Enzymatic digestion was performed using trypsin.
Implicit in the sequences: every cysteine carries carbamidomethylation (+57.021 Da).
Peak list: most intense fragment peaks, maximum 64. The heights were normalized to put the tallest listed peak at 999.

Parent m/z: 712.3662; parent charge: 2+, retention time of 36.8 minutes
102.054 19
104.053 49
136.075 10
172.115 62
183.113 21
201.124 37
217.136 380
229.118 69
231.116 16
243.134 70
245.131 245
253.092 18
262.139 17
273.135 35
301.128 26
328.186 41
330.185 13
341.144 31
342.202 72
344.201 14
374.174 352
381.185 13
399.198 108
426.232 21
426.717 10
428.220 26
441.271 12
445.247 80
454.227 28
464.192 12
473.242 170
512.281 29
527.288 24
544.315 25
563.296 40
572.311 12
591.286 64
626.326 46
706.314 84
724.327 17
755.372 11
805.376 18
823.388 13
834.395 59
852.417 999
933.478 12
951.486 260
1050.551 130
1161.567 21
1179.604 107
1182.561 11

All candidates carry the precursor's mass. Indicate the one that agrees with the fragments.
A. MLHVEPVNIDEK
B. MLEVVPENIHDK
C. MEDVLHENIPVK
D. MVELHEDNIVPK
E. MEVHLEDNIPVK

Answer: B
b and y ions with a match: 2 for A, 14 for B, 0 for C, 3 for D and 0 for E.

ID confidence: almost certain
Peak assignments: 102.054 (immonium E); 104.053 (immonium M); 201.124 (int EV-CO); 217.136 (a2); 229.118 (int EV); 243.134 (int LE); 245.131 (b2); 253.092 (int HD); 262.139 (y2); 328.186 (int EVV); 341.144 (int PEN); 342.202 (int LEV); 374.174 (b3); 381.185 (y3-H2O); 399.198 (y3); 426.717 (y7 2+); 441.271 (int LEVV); 445.247 (a4); 454.227 (int PENI); 473.242 (b4); 512.281 (y4); 544.315 (a5); 572.311 (b5); 591.286 (int PENIH); 626.326 (y5); 706.314 (int PENIHD); 755.372 (y6); 852.417 (y7); 933.478 (y8-H2O); 951.486 (y8); 1050.551 (y9); 1179.604 (y10)